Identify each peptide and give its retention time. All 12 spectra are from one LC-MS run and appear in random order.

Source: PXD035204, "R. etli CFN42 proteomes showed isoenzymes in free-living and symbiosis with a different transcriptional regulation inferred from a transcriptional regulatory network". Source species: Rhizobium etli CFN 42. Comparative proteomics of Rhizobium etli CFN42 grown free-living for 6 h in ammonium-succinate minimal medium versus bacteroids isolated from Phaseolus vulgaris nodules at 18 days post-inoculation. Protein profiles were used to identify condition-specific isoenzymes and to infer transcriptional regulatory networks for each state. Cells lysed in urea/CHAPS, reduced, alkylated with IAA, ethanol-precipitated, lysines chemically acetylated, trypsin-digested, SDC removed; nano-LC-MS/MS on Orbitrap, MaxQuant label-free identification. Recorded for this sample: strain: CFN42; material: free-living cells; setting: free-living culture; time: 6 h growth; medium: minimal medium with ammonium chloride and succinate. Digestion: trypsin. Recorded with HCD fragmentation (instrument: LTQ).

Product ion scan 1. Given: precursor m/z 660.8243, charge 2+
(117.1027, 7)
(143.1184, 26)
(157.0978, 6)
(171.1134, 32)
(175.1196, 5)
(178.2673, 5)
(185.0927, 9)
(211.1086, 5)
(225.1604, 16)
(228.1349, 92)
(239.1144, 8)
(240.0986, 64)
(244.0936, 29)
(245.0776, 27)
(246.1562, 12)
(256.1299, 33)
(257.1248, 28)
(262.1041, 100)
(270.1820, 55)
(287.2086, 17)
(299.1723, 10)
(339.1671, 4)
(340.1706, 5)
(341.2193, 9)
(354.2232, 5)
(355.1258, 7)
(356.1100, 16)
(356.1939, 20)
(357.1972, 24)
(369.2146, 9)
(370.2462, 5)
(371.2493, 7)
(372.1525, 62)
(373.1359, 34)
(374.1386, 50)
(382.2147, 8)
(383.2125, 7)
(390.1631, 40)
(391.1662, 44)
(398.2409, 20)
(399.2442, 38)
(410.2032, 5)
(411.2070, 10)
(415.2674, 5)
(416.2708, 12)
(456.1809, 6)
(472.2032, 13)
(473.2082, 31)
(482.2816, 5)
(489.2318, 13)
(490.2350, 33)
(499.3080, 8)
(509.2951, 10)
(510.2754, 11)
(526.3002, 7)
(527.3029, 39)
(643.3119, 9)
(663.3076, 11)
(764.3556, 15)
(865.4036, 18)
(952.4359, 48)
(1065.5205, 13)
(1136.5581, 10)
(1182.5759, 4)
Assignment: SPALSTTGGTSDAR (0.99)
Annotated peaks:
  228.1349 a3
  952.4359 y10
  256.1299 b3
  865.4036 y9
  764.3556 y8
  1065.5205 y11
  246.1562 y2
  663.3076 y7
  1136.5581 y12
  341.2193 a4
  369.2146 b4
  185.0927 b2
  157.0978 a2
  175.1196 y1
tR = 40.6 min

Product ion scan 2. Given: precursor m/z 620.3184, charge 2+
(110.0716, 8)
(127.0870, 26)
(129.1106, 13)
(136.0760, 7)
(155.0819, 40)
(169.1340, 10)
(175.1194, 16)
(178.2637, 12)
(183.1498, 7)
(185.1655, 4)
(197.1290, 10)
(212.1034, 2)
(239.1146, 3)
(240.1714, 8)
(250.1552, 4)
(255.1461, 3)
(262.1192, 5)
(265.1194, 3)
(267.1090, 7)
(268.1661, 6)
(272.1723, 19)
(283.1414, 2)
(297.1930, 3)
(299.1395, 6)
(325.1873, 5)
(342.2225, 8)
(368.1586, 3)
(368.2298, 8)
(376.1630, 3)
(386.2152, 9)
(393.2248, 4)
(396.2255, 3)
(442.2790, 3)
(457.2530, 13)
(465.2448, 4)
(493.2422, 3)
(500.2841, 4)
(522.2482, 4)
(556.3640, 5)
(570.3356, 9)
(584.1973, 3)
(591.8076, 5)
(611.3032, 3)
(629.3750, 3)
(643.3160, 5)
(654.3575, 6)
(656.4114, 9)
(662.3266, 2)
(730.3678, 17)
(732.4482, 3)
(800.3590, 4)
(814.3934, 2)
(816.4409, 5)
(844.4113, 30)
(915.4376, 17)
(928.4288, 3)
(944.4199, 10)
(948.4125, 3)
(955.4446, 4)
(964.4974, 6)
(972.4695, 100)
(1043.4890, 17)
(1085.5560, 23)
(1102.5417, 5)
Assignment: GPIGANC(cam)LANPR (0.99)
Annotated peaks:
  972.4695 y9
  155.0819 b2
  844.4113 y7
  127.0870 a2
  1085.5560 y10
  272.1723 y2
  730.3678 y6
  175.1194 y1
  457.2530 y4
  386.2152 y3
  570.3356 y5
  240.1714 a3
  368.2298 a5
  268.1661 b3
  325.1873 b4
  591.8076 y11++
  250.1552 b3-H2O
  955.4446 y9-NH3
  396.2255 b5
  255.1461 y2-NH3
  493.2422 b6-NH3
  297.1930 a4
  212.1034 internal NP
  283.1414 internal ANP
tR = 67.9 min

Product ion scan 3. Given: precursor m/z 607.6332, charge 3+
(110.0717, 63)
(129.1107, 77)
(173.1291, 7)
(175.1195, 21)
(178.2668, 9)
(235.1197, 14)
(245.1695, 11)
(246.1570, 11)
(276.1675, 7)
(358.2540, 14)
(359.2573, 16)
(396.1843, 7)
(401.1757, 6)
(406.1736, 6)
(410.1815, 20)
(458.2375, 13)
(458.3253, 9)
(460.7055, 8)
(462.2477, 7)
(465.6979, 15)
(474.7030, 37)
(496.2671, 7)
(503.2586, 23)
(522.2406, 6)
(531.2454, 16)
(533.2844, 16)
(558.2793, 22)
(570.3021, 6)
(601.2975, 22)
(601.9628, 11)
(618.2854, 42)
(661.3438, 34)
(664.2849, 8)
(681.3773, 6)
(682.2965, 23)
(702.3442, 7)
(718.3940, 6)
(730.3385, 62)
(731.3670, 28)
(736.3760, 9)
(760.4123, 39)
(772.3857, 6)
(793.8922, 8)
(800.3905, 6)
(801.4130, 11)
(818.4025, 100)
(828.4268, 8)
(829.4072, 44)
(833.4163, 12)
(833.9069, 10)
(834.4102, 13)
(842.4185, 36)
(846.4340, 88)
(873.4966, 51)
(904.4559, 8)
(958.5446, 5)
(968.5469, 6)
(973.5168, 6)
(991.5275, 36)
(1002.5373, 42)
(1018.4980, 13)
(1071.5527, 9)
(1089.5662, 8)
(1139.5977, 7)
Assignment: HPDAFNHELVQAWTR (0.99)
Annotated peaks:
  110.0717 immonium H
  873.4966 y7
  1002.5373 y8
  760.4123 y6
  474.7030 b8++
  842.4185 y14++
  661.3438 y5
  682.2965 b6
  175.1195 y1
  410.1815 b7++
  533.2844 y4
  531.2454 b9++
  465.6979 b8-H2O++
  235.1197 b2
  834.4102 y14-NH3++ isotope
  833.4163 y14-H2O++
  601.9628 parent-NH3+++
  833.9069 y14-NH3++
  736.3760 y12++
  793.8922 y13++
  664.2849 b6-H2O
  462.2477 y3
  276.1675 y2
  1139.5977 y9
  401.1757 b7-H2O++
  522.2406 b9-H2O++
  570.3021 y9++
tR = 96.9 min

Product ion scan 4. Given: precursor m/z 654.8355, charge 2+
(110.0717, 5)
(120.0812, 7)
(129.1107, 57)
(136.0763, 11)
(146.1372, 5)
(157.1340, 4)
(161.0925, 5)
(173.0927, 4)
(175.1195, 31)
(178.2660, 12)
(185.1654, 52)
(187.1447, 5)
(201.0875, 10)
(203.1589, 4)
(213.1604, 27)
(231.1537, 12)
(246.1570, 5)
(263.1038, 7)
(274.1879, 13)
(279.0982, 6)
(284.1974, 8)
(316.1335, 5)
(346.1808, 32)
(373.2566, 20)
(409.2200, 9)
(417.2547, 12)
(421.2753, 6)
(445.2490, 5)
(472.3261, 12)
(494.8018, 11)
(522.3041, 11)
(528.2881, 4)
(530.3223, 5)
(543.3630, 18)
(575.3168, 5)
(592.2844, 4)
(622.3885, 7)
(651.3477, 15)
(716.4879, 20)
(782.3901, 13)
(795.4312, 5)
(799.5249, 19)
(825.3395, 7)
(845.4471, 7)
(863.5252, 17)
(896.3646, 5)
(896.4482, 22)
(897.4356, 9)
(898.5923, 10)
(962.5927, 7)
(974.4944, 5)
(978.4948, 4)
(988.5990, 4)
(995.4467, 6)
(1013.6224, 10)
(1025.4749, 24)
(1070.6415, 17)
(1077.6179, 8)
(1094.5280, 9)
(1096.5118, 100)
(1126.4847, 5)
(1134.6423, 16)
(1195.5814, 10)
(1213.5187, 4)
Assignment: IVAENMEIYAR (0.99)
Annotated peaks:
  1096.5118 y9
  185.1654 a2
  175.1195 y1
  213.1604 b2
  1025.4749 y8
  651.3477 y5
  782.3901 y6
  136.0763 immonium Y
  522.3041 y4
  1195.5814 y10
  409.2200 y3
  284.1974 b3
  246.1570 y2
tR = 96.6 min

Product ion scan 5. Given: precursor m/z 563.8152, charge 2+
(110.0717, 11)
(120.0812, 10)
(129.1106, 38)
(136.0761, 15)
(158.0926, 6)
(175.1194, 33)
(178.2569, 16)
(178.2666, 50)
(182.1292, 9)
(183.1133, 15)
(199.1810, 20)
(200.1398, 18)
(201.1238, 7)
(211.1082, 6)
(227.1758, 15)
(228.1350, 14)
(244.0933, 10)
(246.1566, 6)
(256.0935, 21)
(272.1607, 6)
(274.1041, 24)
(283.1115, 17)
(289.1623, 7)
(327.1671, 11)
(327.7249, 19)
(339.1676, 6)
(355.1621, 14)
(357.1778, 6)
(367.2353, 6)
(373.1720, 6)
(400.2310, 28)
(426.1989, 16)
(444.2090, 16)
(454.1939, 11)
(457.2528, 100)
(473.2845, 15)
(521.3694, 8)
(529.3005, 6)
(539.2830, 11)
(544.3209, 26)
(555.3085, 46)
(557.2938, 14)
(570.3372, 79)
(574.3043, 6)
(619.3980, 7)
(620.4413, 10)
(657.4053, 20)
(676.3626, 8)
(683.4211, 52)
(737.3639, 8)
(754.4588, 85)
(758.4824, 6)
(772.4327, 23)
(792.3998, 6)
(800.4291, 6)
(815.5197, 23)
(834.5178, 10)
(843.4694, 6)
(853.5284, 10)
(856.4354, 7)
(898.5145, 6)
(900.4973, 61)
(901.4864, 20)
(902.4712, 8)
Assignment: GDTVAIIGPAGR (0.99)
Annotated peaks:
  457.2528 y5
  754.4588 y8
  570.3372 y6
  683.4211 y7
  175.1194 y1
  400.2310 y4
  274.1041 b3
  256.0935 b3-H2O
  199.1810 internal II-CO
  444.2090 b5
  426.1989 b5-H2O
  227.1758 internal II
  183.1133 internal TV-H2O
  355.1621 b4-H2O
  557.2938 b6
  539.2830 b6-H2O
  853.5284 y9
  201.1238 internal TV
  373.1720 b4
  272.1607 internal TVA
  158.0926 y1-NH3
  529.3005 a6
tR = 83.5 min

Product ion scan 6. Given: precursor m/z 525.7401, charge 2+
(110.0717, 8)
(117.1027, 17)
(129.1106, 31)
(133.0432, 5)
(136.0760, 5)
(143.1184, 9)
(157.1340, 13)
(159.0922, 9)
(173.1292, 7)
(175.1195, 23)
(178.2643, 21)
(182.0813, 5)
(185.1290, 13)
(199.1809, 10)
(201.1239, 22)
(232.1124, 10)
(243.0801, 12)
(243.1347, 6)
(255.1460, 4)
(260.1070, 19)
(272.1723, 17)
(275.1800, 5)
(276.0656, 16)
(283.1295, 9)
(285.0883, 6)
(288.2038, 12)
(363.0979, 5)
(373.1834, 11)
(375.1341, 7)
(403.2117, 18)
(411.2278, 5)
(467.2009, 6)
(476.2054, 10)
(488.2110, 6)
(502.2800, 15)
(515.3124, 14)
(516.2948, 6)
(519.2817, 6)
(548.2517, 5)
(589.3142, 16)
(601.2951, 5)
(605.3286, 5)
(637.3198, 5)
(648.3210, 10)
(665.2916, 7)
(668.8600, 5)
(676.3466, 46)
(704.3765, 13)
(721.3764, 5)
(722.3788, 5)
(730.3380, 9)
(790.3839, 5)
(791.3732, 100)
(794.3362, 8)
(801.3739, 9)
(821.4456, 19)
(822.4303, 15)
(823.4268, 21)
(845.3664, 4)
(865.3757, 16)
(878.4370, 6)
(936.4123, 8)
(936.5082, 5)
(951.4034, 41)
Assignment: VC(cam)DSSVMPR (0.99)
Annotated peaks:
  791.3732 y7
  676.3466 y6
  951.4034 y8
  175.1195 y1
  260.1070 b2
  403.2117 y3
  272.1723 y2
  589.3142 y5
  276.0656 internal C(cam)D
  502.2800 y4
  476.2054 y8++
  232.1124 a2
  375.1341 b3
  467.2009 y8-H2O++
  133.0432 immonium C(cam)
  363.0979 internal C(cam)DS
  255.1460 y2-NH3
tR = 48.1 min

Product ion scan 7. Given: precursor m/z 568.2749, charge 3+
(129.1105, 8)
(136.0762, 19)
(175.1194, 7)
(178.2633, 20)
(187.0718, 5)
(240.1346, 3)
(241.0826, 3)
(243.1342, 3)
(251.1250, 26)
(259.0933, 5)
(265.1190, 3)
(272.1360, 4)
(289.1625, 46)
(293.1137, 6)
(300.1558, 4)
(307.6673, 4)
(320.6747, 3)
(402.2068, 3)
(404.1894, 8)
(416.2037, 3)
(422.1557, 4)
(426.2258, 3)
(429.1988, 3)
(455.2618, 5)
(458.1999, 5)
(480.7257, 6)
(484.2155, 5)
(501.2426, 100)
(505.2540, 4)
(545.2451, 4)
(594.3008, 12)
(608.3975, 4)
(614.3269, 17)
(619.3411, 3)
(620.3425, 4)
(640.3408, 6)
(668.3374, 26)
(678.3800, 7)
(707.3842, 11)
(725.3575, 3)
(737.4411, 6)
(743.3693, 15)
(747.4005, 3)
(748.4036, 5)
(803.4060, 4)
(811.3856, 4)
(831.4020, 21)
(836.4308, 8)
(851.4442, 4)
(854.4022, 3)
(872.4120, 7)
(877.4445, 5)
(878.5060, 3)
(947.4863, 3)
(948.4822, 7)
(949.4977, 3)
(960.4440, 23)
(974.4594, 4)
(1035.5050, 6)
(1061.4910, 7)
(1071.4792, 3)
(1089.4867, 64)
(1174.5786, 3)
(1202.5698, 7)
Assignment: DGERPIYEELPDNR (0.99)
Annotated peaks:
  501.2426 y4
  1089.4867 b9
  289.1625 y2
  668.3374 b6
  251.1250 y4++
  960.4440 b8
  831.4020 b7
  136.0762 immonium Y
  614.3269 y5
  743.3693 y6
  404.1894 y3
  1061.4910 a9
  1202.5698 b10
  175.1194 y1
  872.4120 y7
  293.1137 internal YE
  640.3408 a6
  480.7257 b8++
  259.0933 internal EE
  484.2155 y4-NH3
  187.0718 internal GE
  458.1999 b4
  545.2451 b9++
  803.4060 a7
  422.1557 internal YEE
  307.6673 y5++
  272.1360 y2-NH3
  243.1342 internal EL
  1174.5786 a10
  241.0826 internal EE-H2O
  416.2037 b7++
  854.4022 y7-H2O
  265.1190 internal YE-CO
  1071.4792 b9-H2O
  725.3575 y6-H2O
tR = 92.2 min

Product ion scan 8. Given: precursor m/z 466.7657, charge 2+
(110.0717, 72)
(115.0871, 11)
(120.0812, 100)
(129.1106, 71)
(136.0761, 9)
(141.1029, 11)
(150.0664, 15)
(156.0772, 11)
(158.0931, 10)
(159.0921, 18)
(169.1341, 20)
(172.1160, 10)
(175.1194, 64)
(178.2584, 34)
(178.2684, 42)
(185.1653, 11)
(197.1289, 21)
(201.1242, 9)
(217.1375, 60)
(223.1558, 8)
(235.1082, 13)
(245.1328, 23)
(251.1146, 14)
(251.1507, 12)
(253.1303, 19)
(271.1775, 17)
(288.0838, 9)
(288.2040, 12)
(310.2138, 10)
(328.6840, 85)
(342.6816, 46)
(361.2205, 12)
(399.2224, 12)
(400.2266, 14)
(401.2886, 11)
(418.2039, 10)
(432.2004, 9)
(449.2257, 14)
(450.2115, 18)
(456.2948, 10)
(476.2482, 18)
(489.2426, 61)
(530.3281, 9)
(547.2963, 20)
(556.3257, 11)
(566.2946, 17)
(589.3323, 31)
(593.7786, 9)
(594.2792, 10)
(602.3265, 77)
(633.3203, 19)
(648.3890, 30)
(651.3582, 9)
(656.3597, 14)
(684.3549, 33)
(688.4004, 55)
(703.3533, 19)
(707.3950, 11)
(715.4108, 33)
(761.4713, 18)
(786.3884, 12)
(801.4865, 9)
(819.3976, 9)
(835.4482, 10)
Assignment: MLVIDVSR (0.99)
Annotated peaks:
  175.1194 y1
  217.1375 a2
  688.4004 y6
  589.3323 y5
  245.1328 b2
  476.2482 y4
  361.2205 y3
  158.0931 y1-NH3
  801.4865 y7
tR = 102.0 min

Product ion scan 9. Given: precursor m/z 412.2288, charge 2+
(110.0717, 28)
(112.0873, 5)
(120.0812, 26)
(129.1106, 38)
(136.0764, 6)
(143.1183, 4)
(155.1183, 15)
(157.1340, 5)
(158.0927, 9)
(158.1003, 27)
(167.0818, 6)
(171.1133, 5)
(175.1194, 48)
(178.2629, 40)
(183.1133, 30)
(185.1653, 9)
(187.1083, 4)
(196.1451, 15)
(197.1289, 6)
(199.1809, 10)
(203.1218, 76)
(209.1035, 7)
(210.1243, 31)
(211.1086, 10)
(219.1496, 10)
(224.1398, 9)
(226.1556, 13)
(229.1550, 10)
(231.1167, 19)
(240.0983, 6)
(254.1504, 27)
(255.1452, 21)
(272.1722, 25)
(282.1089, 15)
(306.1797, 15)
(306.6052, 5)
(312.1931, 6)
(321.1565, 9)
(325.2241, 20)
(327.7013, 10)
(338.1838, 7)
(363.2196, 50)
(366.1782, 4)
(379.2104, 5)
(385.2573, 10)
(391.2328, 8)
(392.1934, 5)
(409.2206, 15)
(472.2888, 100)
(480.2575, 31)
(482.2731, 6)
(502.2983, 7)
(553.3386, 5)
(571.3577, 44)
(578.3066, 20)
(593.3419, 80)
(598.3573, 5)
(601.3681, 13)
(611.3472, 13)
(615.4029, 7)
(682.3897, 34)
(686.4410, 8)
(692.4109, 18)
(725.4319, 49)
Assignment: MVLAAYR (0.99)
Annotated peaks:
  593.3419 y5
  203.1218 a2
  175.1194 y1
  480.2575 y4
  231.1167 b2
  692.4109 y6
  409.2206 y3
  321.1565 y2-NH3
  158.0927 y1-NH3
  338.1838 y2
  136.0764 immonium Y
  392.1934 y3-NH3
  112.0873 immonium R-NH3
tR = 69.6 min

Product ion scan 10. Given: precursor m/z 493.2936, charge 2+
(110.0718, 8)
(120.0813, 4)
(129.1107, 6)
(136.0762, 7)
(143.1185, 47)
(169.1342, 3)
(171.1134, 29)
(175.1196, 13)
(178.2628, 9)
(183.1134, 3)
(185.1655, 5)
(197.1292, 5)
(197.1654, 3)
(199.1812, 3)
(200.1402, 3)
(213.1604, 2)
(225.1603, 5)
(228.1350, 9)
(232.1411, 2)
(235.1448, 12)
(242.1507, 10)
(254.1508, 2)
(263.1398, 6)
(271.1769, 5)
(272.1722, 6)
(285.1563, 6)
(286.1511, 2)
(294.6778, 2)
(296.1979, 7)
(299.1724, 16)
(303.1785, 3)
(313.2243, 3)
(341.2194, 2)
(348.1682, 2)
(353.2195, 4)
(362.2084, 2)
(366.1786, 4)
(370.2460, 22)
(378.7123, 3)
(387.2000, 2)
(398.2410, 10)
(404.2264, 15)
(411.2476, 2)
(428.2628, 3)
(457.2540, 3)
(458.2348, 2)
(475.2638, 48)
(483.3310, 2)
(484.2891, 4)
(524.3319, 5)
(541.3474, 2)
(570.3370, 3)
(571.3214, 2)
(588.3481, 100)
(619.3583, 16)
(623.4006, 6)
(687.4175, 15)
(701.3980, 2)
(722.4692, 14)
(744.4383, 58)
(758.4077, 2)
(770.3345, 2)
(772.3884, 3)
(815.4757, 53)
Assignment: GLAGVIATQR (0.99)
Annotated peaks:
  588.3481 y5
  744.4383 y7
  815.4757 y8
  475.2638 y4
  143.1185 a2
  171.1134 b2
  370.2460 a5
  299.1724 b4
  404.2264 y3
  687.4175 y6
  175.1196 y1
  398.2410 b5
  242.1507 b3
  228.1350 internal AGV
  271.1769 a4
  185.1655 internal VI-CO
  484.2891 parent-H2O++
  303.1785 y2
  457.2540 y4-H2O
  570.3370 y5-H2O
  341.2194 internal LAGV
  387.2000 y3-NH3
  294.6778 y5++
  213.1604 internal VI
  458.2348 y4-NH3
  286.1511 y2-NH3
  571.3214 y5-NH3
Looks chimeric with: YVVVIHVR [z=2] - b2 263.1398, b3 362.2084, y3 411.2476, y4 524.3319, y5 623.4006, y6 722.4692
tR = 73.3 min

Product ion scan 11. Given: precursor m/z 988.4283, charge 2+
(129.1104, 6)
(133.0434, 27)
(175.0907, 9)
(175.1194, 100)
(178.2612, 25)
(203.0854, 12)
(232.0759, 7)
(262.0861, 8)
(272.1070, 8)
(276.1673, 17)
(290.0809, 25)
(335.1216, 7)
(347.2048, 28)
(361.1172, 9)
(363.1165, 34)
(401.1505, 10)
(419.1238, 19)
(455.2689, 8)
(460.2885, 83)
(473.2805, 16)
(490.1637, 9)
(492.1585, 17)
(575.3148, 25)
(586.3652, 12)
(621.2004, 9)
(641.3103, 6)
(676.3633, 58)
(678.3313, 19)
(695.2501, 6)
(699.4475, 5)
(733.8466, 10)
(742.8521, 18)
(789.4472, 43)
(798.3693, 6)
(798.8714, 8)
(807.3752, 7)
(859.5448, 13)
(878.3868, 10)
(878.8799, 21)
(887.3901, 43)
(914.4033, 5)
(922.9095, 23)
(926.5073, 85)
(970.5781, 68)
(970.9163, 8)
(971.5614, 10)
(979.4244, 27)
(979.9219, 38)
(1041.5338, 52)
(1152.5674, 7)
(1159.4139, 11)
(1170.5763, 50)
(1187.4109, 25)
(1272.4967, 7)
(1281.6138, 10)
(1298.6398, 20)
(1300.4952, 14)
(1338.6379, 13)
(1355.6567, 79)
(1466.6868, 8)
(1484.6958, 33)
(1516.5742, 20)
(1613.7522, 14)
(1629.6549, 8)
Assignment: MAC(cam)EEGQEDHLTDLATR (0.99)
Annotated peaks:
  175.1194 y1
  926.5073 y8
  460.2885 y4
  1355.6567 y12
  676.3633 y6
  1041.5338 y9
  1170.5763 y10
  789.4472 y7
  887.3901 y15++
  979.9219 parent-NH3++
  363.1165 b3
  1484.6958 y13
  347.2048 y3
  979.4244 parent-H2O++
  133.0434 immonium C(cam)
  1187.4109 b10
  290.0809 internal C(cam)E
  575.3148 y5
  922.9095 y16++
  878.8799 y15-NH3++
  1516.5742 b13
  1298.6398 y11
  678.3313 y12++
  419.1238 internal C(cam)EE
  742.8521 y13++
  276.1673 y2
  492.1585 b4
  1613.7522 y14
  1300.4952 b11
  1338.6379 y12-NH3
  203.0854 b2
  1159.4139 a10
  1281.6138 y11-NH3
  878.3868 y15-H2O++
  733.8466 y13-H2O++
  621.2004 b5
  175.0907 a2
  361.1172 internal AC(cam)E
  490.1637 internal AC(cam)EE
  1466.6868 y13-H2O
  262.0861 internal C(cam)E-CO
  1629.6549 b14
  798.8714 y14-H2O++ isotope
  1152.5674 y10-H2O
  335.1216 a3
  232.0759 internal AC(cam)
  1272.4967 a11
  807.3752 y14++
  798.3693 y14-H2O++
  641.3103 y11-NH3++
  914.4033 y16-NH3++
tR = 78.7 min

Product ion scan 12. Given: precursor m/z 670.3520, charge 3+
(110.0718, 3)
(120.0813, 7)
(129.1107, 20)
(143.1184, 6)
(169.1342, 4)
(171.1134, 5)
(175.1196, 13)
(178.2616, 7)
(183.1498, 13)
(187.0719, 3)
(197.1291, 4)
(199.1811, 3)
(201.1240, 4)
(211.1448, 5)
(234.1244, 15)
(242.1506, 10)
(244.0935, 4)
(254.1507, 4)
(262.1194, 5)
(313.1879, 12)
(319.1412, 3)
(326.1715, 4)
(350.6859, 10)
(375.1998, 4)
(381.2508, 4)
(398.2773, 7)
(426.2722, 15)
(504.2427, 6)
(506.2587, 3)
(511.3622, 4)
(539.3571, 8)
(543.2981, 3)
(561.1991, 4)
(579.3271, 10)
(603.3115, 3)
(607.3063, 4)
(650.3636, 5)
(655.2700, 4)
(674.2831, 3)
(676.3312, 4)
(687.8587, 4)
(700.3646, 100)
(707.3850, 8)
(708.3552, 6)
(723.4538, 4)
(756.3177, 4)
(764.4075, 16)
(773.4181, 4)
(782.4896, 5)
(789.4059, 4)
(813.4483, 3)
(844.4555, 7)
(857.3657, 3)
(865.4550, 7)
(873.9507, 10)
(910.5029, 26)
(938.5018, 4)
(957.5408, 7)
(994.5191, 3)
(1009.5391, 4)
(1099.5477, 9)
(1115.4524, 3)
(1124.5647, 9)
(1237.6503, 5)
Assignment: GLAALIGEMDQPIPVEAER (0.99)
Annotated peaks:
  700.3646 y6
  910.5029 y8
  426.2722 b5
  175.1196 y1
  183.1498 internal PI-CO
  313.1879 b4
  350.6859 y6++
  242.1506 b3
  1099.5477 b11
  539.3571 b6
  398.2773 a5
  504.2427 y4
  143.1184 a2
  171.1134 b2
  211.1448 internal PI
  169.1342 internal PV-CO
  197.1291 internal PV
  375.1998 y3
  326.1715 internal PVE
  244.0935 internal DQ
  511.3622 a6
  603.3115 y5
  187.0719 internal GE
  813.4483 y7
tR = 170.0 min